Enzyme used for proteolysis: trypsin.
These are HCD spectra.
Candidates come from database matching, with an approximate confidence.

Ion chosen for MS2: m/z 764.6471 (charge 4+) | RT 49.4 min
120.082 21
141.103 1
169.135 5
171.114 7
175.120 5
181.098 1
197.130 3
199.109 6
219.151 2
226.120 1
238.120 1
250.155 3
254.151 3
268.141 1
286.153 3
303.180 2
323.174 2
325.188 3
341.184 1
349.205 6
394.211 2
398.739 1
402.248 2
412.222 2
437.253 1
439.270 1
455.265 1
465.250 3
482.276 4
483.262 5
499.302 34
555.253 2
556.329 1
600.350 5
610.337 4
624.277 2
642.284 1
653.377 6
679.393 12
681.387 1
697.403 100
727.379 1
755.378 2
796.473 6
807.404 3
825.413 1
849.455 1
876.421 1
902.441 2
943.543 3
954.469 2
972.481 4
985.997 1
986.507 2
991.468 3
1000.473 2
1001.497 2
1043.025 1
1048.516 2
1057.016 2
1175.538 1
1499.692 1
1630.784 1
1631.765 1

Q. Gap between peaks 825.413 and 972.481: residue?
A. gap=147.068; residue=phenylalanine (F); residue mass=147.068

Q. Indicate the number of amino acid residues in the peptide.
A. 30 residues.

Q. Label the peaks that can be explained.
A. 175.120: y(1) | 303.180: y(2) | 402.248: y(3) | 499.302: y(4) | 250.155: y(4)^2 | 600.350: y(5) | 697.403: y(6) | 349.205: y(6)^2 | 796.473: y(7) | 398.739: y(7)^2 | 943.543: y(8) | 849.455: y(15)^2 | 985.997: y(18)^2 | 325.188: b(4) | 412.222: b(5) | 483.262: b(6) | 825.413: b(10) | 972.481: b(11) | 1000.473: b(21)^2 | 1057.016: b(22)^2 | 286.153: y(2)-NH3 | 482.276: y(4)-NH3 | 679.393: y(6)-H2O | 394.211: b(5)-H2O | 465.250: b(6)-H2O | 807.404: b(10)-H2O | 954.469: b(11)-H2O | 991.468: b(21)-H2O^2 | 1048.516: b(22)-NH3^2 | 141.103: a(2) | 455.265: a(6) | 169.135: internal PV-CO | 171.114: internal LG | 181.098: internal PT-H2O | 197.130: internal PV | 199.109: internal PT | 226.120: internal APG | 254.151: internal PVG | 341.184: internal PVGS | 555.253: internal PARDN[+0.9840] | 642.284: internal PARDN[+0.9840]S | 120.082: imm(F) | 986.507: y(18)^2 13C

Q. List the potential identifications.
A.
  APVGSAPGTSFLGSEPARDN[+0.9840]SLFVPTPVQR, 95%

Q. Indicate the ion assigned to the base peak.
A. m/z 697.403 is due to y(6), that is, the last 6 residues (PTPVQR), charge 1+.